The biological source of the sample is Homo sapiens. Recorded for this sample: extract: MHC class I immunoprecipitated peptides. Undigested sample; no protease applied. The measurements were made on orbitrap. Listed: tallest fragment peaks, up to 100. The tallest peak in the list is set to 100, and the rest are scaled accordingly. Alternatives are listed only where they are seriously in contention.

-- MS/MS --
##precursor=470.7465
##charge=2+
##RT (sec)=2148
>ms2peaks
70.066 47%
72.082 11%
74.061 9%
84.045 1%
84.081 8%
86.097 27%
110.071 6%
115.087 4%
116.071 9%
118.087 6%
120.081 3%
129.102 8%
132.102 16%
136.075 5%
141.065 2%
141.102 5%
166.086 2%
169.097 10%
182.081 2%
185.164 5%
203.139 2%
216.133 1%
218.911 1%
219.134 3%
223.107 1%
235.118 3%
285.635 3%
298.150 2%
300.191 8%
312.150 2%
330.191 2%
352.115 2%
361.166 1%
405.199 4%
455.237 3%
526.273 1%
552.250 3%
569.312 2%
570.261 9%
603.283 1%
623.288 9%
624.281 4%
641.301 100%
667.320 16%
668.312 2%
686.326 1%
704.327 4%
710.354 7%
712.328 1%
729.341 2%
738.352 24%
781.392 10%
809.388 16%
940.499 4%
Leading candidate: APRNSDPAL, secure, 99%
Elemental formula: C39H65N13O14
Matched intensity: 73%
Bond coverage: 5 of 8
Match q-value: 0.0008
Protein match: ProSAAS (PCSK1N, Q9UHG2)
Position in protein: 115-123
Organism: Homo sapiens
Neutral mass: 939.478 Da
Stretches of unproven order: A1-P2, R3-S5
Fragment ions: 70.066 imm(P) | 86.097 imm(L/I) | 132.102 y1 | 141.102 a2 | 169.097 b2 | 203.139 y2 | 300.191 y3 | 312.150 b6-18(2+) | 361.166 b7-17(2+) | 405.199 b8(2+) | 455.237 internal PRNS | 526.273 b5 | 570.261 internal PRNSD | 623.288 b6-18 | 641.301 b6 | 667.320 internal PRNSDP | 710.354 a7 | 738.352 b7 | 781.392 a8 | 809.388 b8